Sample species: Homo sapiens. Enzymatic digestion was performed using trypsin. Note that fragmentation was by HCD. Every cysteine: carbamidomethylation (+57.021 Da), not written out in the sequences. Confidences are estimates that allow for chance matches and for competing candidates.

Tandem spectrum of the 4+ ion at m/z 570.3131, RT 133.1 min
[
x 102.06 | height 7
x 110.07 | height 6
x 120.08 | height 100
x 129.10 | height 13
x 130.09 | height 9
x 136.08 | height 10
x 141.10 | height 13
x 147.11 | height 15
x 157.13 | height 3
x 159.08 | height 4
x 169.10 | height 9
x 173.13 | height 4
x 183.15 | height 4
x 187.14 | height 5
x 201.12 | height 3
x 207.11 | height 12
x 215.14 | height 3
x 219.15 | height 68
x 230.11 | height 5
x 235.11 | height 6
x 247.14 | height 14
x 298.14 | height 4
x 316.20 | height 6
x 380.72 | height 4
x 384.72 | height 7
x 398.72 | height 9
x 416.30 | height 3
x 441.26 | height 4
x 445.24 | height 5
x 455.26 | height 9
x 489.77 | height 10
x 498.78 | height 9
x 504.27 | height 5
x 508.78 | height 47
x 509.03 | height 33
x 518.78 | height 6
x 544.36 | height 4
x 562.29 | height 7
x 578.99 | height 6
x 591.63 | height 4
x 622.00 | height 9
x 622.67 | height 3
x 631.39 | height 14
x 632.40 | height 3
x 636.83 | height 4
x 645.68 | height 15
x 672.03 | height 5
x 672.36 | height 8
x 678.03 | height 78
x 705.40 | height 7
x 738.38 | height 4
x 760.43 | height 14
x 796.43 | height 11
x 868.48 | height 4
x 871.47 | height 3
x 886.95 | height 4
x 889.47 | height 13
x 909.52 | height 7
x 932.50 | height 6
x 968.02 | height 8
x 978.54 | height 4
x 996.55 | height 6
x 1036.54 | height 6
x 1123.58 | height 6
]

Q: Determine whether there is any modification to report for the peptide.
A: None.

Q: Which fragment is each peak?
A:
  147.11 y(1) +K
  416.30 y(3) +RI
  544.36 y(4) +Q
  631.39 y(5) +S
  316.20 y(5)(2+)
  760.43 y(6) +E
  380.72 y(6)(2+)
  889.47 y(7) +E
  445.24 y(7)(2+)
  1036.54 y(8) +F
  518.78 y(8)(2+)
  1123.58 y(9) +S
  562.29 y(9)(2+)
  578.99 y(15)(3+)
  932.50 y(16)(2+) +E
  622.00 y(16)(3+)
  968.02 y(17)(2+) +A
  645.68 y(17)(3+)
  678.03 y(18)(3+) +P
  508.78 y(18)(4+)
  247.14 b(2) +FV
  129.10 y(1)-H2O
  130.09 y(1)-NH3
  871.47 y(7)-H2O
  219.15 a(2)
  141.10 int. PA-CO
  159.08 int. TG
  169.10 int. PA
  173.13 int. LS-CO
  201.12 int. LS
  207.11 int. SF-CO
  235.11 int. SF
  298.14 int. PAE
  102.06 Imm-E
  120.08 Imm-F
  509.03 y(18)(4+) 13C

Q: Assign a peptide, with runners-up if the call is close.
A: FVPAEARTGLLSFEESQRIK, very high